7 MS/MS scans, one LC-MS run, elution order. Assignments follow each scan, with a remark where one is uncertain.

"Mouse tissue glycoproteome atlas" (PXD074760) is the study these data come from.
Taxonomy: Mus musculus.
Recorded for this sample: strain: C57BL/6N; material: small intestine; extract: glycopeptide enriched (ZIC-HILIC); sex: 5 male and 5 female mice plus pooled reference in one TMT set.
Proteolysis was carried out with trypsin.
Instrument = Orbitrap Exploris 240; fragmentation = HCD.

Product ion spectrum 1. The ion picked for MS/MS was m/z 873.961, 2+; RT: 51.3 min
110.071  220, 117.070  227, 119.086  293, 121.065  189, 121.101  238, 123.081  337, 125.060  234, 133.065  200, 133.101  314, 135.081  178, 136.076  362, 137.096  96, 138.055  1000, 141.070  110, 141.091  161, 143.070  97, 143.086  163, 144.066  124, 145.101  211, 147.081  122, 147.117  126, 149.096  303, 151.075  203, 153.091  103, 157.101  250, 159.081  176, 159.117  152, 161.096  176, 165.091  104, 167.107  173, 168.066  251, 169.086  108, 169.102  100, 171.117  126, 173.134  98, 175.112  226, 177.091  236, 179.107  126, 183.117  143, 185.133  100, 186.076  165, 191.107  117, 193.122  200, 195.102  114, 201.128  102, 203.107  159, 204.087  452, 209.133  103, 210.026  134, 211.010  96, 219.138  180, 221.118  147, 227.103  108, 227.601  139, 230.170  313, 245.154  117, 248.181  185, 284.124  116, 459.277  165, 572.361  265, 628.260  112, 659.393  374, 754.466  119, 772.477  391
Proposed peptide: (tmt)-TGAISLTPEGSQELD
Confidence: tentative
What each peak is:
110.071  220 <?>, 117.070  227 <?>, 119.086  293 <?>, 121.065  189 <?>, 121.101  238 <?>, 123.081  337 <?>, 125.060  234 <?>, 133.065  200 <?>, 133.101  314 <?>, 135.081  178 <?>, 136.076  362 <?>, 137.096  96 <?>, 138.055  1000 <?>, 141.070  110 <?>, 141.091  161 <?>, 143.070  97 <?>, 143.086  163 <?>, 144.066  124 <?>, 145.101  211 <?>, 147.081  122 <?>, 147.117  126 <?>, 149.096  303 <?>, 151.075  203 <?>, 153.091  103 <?>, 157.101  250 <?>, 159.081  176 <?>, 159.117  152 <?>, 161.096  176 <?>, 165.091  104 <?>, 167.107  173 <?>, 168.066  251 <?>, 169.086  108 <?>, 169.102  100 <?>, 171.117  126 <?>, 173.134  98 <?>, 175.112  226 <?>, 177.091  236 <?>, 179.107  126 <?>, 183.117  143 <?>, 185.133  100 <?>, 186.076  165 <?>, 191.107  117 <?>, 193.122  200 <?>, 195.102  114 <?>, 201.128  102 <?>, 203.107  159 <?>, 204.087  452 <?>, 209.133  103 <?>, 210.026  134 <?>, 211.010  96 <?>, 219.138  180 <?>, 221.118  147 <?>, 227.103  108 <?>, 227.601  139 <?>, 230.170  313 <whole tag>, 245.154  117 <?>, 248.181  185 <?>, 284.124  116 <?>, 459.277  165 <b3>, 572.361  265 <b4>, 628.260  112 <?>, 659.393  374 <b5>, 754.466  119 <b6-H2O>, 772.477  391 <b6>

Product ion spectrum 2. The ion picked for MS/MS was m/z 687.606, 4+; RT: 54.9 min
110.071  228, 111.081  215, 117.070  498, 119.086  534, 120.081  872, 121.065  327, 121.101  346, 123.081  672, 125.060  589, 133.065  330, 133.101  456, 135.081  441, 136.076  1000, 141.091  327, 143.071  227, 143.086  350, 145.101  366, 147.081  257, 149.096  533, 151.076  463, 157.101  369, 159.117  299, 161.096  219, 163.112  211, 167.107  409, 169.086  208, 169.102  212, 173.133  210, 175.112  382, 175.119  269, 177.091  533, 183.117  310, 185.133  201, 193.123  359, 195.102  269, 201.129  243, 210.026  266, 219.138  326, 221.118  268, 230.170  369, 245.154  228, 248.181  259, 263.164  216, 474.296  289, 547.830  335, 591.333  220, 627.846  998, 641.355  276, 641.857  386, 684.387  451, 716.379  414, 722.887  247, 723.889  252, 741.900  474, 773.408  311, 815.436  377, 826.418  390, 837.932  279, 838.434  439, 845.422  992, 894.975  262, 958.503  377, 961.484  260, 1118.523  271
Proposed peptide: GGQALRDAGYEFDIC(cam)FTSVQK(tmt)R
Confidence: fairly confident
PTMs: carbamidomethylation on C15 and a TMT 6/10/11-plex tag on K21 | Elemental formula: C117[13C]4H188N33[15N]O37S | Calculated monoisotopic mass: 2746.3700 Da | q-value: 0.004 | Protein's organism: Mus musculus
What each peak is:
110.071  228 <?>, 111.081  215 <?>, 117.070  498 <?>, 119.086  534 <?>, 120.081  872 <immonium F>, 121.065  327 <?>, 121.101  346 <?>, 123.081  672 <?>, 125.060  589 <?>, 133.065  330 <?>, 133.101  456 <?>, 135.081  441 <?>, 136.076  1000 <immonium Y>, 141.091  327 <?>, 143.071  227 <?>, 143.086  350 <?>, 145.101  366 <?>, 147.081  257 <?>, 149.096  533 <?>, 151.076  463 <?>, 157.101  369 <?>, 159.117  299 <?>, 161.096  219 <?>, 163.112  211 <?>, 167.107  409 <?>, 169.086  208 <?>, 169.102  212 <?>, 173.133  210 <?>, 175.112  382 <?>, 175.119  269 <y1>, 177.091  533 <?>, 183.117  310 <?>, 185.133  201 <?>, 193.123  359 <?>, 195.102  269 <?>, 201.129  243 <?>, 210.026  266 <?>, 219.138  326 <?>, 221.118  268 <?>, 230.170  369 <whole tag>, 245.154  228 <?>, 248.181  259 <?>, 263.164  216 <?>, 474.296  289 <y6++>, 547.830  335 <y7++>, 591.333  220 <?>, 627.846  998 <y8++>, 641.355  276 <?>, 641.857  386 <?>, 684.387  451 <y9++>, 716.379  414 <?>, 722.887  247 <?>, 723.889  252 <?>, 741.900  474 <y10++>, 773.408  311 <?>, 815.436  377 <y11++>, 826.418  390 <b9>, 837.932  279 <?>, 838.434  439 <?>, 845.422  992 <?>, 894.975  262 <?>, 958.503  377 <?>, 961.484  260 <y13++>, 1118.523  271 <b11>

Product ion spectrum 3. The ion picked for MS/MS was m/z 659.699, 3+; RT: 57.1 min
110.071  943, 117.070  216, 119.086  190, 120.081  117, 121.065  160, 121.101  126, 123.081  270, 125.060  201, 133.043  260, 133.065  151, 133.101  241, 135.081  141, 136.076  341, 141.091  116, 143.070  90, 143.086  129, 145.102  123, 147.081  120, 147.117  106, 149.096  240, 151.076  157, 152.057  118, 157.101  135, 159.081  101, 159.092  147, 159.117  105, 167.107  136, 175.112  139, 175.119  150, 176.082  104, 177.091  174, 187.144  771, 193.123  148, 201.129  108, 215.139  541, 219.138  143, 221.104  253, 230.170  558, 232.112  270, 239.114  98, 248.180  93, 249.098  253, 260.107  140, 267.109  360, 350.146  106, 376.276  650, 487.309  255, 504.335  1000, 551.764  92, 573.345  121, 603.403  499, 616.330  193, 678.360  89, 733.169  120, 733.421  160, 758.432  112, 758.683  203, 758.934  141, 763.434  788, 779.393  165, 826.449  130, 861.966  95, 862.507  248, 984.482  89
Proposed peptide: TLVTWEGNTLVC(cam)VQK(tmt)
Confidence: fairly confident
PTMs: carbamidomethylation on C12 and a TMT 6/10/11-plex tag on K15 | Elemental formula: C85[13C]4H146N21[15N]O26S | Calculated monoisotopic mass: 1976.0604 Da | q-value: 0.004 | Protein's organism: Mus musculus
What each peak is:
110.071  943 <?>, 117.070  216 <?>, 119.086  190 <?>, 120.081  117 <?>, 121.065  160 <?>, 121.101  126 <?>, 123.081  270 <?>, 125.060  201 <?>, 133.043  260 <immonium C(cam)>, 133.065  151 <?>, 133.101  241 <?>, 135.081  141 <?>, 136.076  341 <?>, 141.091  116 <?>, 143.070  90 <?>, 143.086  129 <?>, 145.102  123 <?>, 147.081  120 <?>, 147.117  106 <?>, 149.096  240 <?>, 151.076  157 <?>, 152.057  118 <?>, 157.101  135 <?>, 159.081  101 <?>, 159.092  147 <immonium W>, 159.117  105 <?>, 167.107  136 <?>, 175.112  139 <?>, 175.119  150 <?>, 176.082  104 <?>, 177.091  174 <?>, 187.144  771 <a2>, 193.123  148 <?>, 201.129  108 <?>, 215.139  541 <b2>, 219.138  143 <?>, 221.104  253 <?>, 230.170  558 <whole tag>, 232.112  270 <?>, 239.114  98 <?>, 248.180  93 <?>, 249.098  253 <?>, 260.107  140 <?>, 267.109  360 <?>, 350.146  106 <?>, 376.276  650 <y1>, 487.309  255 <y2-NH3>, 504.335  1000 <y2>, 551.764  92 <?>, 573.345  121 <?>, 603.403  499 <y3>, 616.330  193 <?>, 678.360  89 <?>, 733.169  120 <?>, 733.421  160 <?>, 758.432  112 <?>, 758.683  203 <?>, 758.934  141 <?>, 763.434  788 <y4>, 779.393  165 <?>, 826.449  130 <?>, 861.966  95 <?>, 862.507  248 <y5>, 984.482  89 <b9-H2O>

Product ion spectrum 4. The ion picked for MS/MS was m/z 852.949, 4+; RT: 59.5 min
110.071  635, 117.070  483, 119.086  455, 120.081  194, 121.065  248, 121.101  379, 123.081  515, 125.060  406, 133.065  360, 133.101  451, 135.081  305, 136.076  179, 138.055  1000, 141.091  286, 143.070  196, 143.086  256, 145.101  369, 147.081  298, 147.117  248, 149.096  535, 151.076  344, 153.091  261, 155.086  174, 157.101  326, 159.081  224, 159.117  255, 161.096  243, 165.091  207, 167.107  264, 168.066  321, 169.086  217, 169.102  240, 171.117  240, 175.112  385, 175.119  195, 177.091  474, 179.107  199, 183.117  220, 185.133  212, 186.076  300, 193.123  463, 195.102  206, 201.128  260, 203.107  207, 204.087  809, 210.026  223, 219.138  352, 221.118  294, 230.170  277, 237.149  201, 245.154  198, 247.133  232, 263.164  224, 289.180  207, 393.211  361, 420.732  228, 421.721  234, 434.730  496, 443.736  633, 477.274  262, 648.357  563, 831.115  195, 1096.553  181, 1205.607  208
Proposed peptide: (tmt)-FAAEHTIFASN(deam)TSSLQITNIANATTRQDR
Confidence: doubtful
Alternative assignments: (tmt)-FAAEHTIFASNTSSLQITNIAN(deam)ATTRQDR (doubtful); (tmt)-FAAEHTIFASNTSSLQITN(deam)IANATTRQDR (doubtful); (tmt)-FAAEHTIFASNTSSLQITNIANATTRQ(deam)DR (doubtful)
The fragments leave the site open.
What each peak is, assuming the first:
110.071  635 <immonium H>, 117.070  483 <?>, 119.086  455 <?>, 120.081  194 <immonium F>, 121.065  248 <?>, 121.101  379 <?>, 123.081  515 <?>, 125.060  406 <?>, 133.065  360 <?>, 133.101  451 <?>, 135.081  305 <?>, 136.076  179 <?>, 138.055  1000 <?>, 141.091  286 <?>, 143.070  196 <?>, 143.086  256 <?>, 145.101  369 <?>, 147.081  298 <?>, 147.117  248 <?>, 149.096  535 <?>, 151.076  344 <?>, 153.091  261 <?>, 155.086  174 <?>, 157.101  326 <?>, 159.081  224 <?>, 159.117  255 <?>, 161.096  243 <?>, 165.091  207 <?>, 167.107  264 <?>, 168.066  321 <?>, 169.086  217 <?>, 169.102  240 <?>, 171.117  240 <?>, 175.112  385 <?>, 175.119  195 <y1>, 177.091  474 <?>, 179.107  199 <?>, 183.117  220 <?>, 185.133  212 <?>, 186.076  300 <?>, 193.123  463 <?>, 195.102  206 <?>, 201.128  260 <?>, 203.107  207 <?>, 204.087  809 <?>, 210.026  223 <?>, 219.138  352 <?>, 221.118  294 <?>, 230.170  277 <whole tag>, 237.149  201 <?>, 245.154  198 <?>, 247.133  232 <?>, 263.164  224 <?>, 289.180  207 <?>, 393.211  361 <b5++>, 420.732  228 <?>, 421.721  234 <?>, 434.730  496 <b6-H2O++>, 443.736  633 <b6++>, 477.274  262 <?>, 648.357  563 <b4>, 831.115  195 <?>, 1096.553  181 <y20++>, 1205.607  208 <y22++>

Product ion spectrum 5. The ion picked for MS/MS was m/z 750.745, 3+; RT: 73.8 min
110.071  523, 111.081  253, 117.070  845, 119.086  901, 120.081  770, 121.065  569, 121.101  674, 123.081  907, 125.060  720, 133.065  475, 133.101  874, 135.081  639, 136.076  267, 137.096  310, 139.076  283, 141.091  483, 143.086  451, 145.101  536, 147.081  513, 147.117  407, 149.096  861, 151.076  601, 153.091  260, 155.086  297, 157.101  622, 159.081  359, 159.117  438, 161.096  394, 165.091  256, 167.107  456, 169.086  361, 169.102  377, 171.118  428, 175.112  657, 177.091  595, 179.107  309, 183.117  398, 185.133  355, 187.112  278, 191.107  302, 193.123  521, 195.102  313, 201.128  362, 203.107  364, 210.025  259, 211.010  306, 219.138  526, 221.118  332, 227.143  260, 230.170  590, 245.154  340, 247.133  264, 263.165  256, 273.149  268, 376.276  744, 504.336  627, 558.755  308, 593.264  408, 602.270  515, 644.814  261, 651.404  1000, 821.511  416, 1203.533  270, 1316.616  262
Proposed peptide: PTETERC(cam)IESLIAVFQK(tmt)
Confidence: fairly confident
PTMs: carbamidomethylation on C7 and a TMT 6/10/11-plex tag on K17 | Elemental formula: C96[13C]4H165N24[15N]O31S | Calculated monoisotopic mass: 2249.1929 Da | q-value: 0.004 | Protein's organism: Mus musculus
What each peak is:
110.071  523 <?>, 111.081  253 <?>, 117.070  845 <?>, 119.086  901 <?>, 120.081  770 <immonium F>, 121.065  569 <?>, 121.101  674 <?>, 123.081  907 <?>, 125.060  720 <?>, 133.065  475 <?>, 133.101  874 <?>, 135.081  639 <?>, 136.076  267 <?>, 137.096  310 <?>, 139.076  283 <?>, 141.091  483 <?>, 143.086  451 <?>, 145.101  536 <?>, 147.081  513 <?>, 147.117  407 <?>, 149.096  861 <?>, 151.076  601 <?>, 153.091  260 <?>, 155.086  297 <?>, 157.101  622 <?>, 159.081  359 <?>, 159.117  438 <?>, 161.096  394 <?>, 165.091  256 <?>, 167.107  456 <?>, 169.086  361 <?>, 169.102  377 <?>, 171.118  428 <?>, 175.112  657 <?>, 177.091  595 <?>, 179.107  309 <?>, 183.117  398 <?>, 185.133  355 <?>, 187.112  278 <?>, 191.107  302 <?>, 193.123  521 <?>, 195.102  313 <?>, 201.128  362 <?>, 203.107  364 <?>, 210.025  259 <?>, 211.010  306 <?>, 219.138  526 <?>, 221.118  332 <?>, 227.143  260 <?>, 230.170  590 <whole tag>, 245.154  340 <?>, 247.133  264 <?>, 263.165  256 <?>, 273.149  268 <?>, 376.276  744 <y1>, 504.336  627 <y2>, 558.755  308 <b9++>, 593.264  408 <b10-H2O++>, 602.270  515 <b10++>, 644.814  261 <?>, 651.404  1000 <y3>, 821.511  416 <y5>, 1203.533  270 <b10>, 1316.616  262 <b11>

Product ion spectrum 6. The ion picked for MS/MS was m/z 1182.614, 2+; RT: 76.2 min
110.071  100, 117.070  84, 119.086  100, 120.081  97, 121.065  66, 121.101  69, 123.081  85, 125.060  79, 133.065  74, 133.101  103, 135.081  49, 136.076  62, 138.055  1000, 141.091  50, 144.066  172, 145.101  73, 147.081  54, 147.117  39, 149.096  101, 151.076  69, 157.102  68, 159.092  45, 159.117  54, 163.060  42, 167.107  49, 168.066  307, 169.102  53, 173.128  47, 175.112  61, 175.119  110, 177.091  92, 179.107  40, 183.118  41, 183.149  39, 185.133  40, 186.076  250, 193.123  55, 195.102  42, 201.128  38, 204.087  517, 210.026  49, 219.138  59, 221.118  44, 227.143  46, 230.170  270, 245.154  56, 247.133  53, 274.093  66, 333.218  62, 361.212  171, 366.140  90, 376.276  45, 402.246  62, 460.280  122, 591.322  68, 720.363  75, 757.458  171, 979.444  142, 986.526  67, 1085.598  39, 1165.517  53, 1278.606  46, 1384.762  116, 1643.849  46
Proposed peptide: (tmt)-MVMESGDWLVGGDLQVLER via the M+1 peak
Confidence: confident
PTMs: a TMT 6/10/11-plex tag on the N-terminus | Elemental formula: C100[13C]4H168N25[15N]O32S2 | Calculated monoisotopic mass: 2362.1864 Da | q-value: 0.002
What each peak is:
110.071  100 <?>, 117.070  84 <?>, 119.086  100 <?>, 120.081  97 <?>, 121.065  66 <?>, 121.101  69 <?>, 123.081  85 <?>, 125.060  79 <?>, 133.065  74 <?>, 133.101  103 <?>, 135.081  49 <?>, 136.076  62 <?>, 138.055  1000 <?>, 141.091  50 <?>, 144.066  172 <?>, 145.101  73 <?>, 147.081  54 <?>, 147.117  39 <?>, 149.096  101 <?>, 151.076  69 <?>, 157.102  68 <?>, 159.092  45 <immonium W>, 159.117  54 <?>, 163.060  42 <?>, 167.107  49 <?>, 168.066  307 <?>, 169.102  53 <?>, 173.128  47 <?>, 175.112  61 <?>, 175.119  110 <y1>, 177.091  92 <?>, 179.107  40 <?>, 183.118  41 <?>, 183.149  39 <?>, 185.133  40 <?>, 186.076  250 <?>, 193.123  55 <?>, 195.102  42 <?>, 201.128  38 <?>, 204.087  517 <?>, 210.026  49 <?>, 219.138  59 <?>, 221.118  44 <?>, 227.143  46 <?>, 230.170  270 <whole tag>, 245.154  56 <?>, 247.133  53 <?>, 274.093  66 <?>, 333.218  62 <a1>, 361.212  171 <b1>, 366.140  90 <?>, 376.276  45 <?>, 402.246  62 <?>, 460.280  122 <b2>, 591.322  68 <b3>, 720.363  75 <b4>, 757.458  171 <y6>, 979.444  142 <b7>, 986.526  67 <y9>, 1085.598  39 <y10>, 1165.517  53 <b8>, 1278.606  46 <b9>, 1384.762  116 <y12>, 1643.849  46 <y15>

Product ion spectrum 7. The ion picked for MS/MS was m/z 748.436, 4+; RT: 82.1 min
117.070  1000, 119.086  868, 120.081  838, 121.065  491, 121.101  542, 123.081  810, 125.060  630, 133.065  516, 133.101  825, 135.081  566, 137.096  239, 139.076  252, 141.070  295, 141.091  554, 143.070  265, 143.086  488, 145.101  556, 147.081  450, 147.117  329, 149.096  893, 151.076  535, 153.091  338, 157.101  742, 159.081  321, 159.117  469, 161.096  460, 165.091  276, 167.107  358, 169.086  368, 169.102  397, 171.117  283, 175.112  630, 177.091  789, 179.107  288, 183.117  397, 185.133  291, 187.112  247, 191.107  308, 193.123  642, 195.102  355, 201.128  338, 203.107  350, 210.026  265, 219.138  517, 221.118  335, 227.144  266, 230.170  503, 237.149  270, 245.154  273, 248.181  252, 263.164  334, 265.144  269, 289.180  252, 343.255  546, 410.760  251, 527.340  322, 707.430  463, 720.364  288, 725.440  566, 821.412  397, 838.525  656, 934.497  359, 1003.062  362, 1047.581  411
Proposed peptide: (tmt)-IPSPTLFGEDIK(tmt)SVLLTTQSQTR via the M+1 peak
Confidence: fairly confident
PTMs: a TMT 6/10/11-plex tag on the N-terminus and a TMT 6/10/11-plex tag on K12 | Elemental formula: C128[13C]8H227N31[15N]2O41 | Calculated monoisotopic mass: 2988.6901 Da | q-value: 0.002 | Protein's organism: Mus musculus
What each peak is:
117.070  1000 <?>, 119.086  868 <?>, 120.081  838 <immonium F>, 121.065  491 <?>, 121.101  542 <?>, 123.081  810 <?>, 125.060  630 <?>, 133.065  516 <?>, 133.101  825 <?>, 135.081  566 <?>, 137.096  239 <?>, 139.076  252 <?>, 141.070  295 <?>, 141.091  554 <?>, 143.070  265 <?>, 143.086  488 <?>, 145.101  556 <?>, 147.081  450 <?>, 147.117  329 <?>, 149.096  893 <?>, 151.076  535 <?>, 153.091  338 <?>, 157.101  742 <?>, 159.081  321 <?>, 159.117  469 <?>, 161.096  460 <?>, 165.091  276 <?>, 167.107  358 <?>, 169.086  368 <?>, 169.102  397 <?>, 171.117  283 <?>, 175.112  630 <?>, 177.091  789 <?>, 179.107  288 <?>, 183.117  397 <?>, 185.133  291 <?>, 187.112  247 <?>, 191.107  308 <?>, 193.123  642 <?>, 195.102  355 <?>, 201.128  338 <?>, 203.107  350 <?>, 210.026  265 <?>, 219.138  517 <?>, 221.118  335 <?>, 227.144  266 <?>, 230.170  503 <whole tag>, 237.149  270 <?>, 245.154  273 <?>, 248.181  252 <?>, 263.164  334 <?>, 265.144  269 <?>, 289.180  252 <?>, 343.255  546 <b1>, 410.760  251 <?>, 527.340  322 <b3>, 707.430  463 <b5-H2O>, 720.364  288 <y6>, 725.440  566 <b5>, 821.412  397 <y7>, 838.525  656 <b6>, 934.497  359 <y8>, 1003.062  362 <y16++>, 1047.581  411 <y9>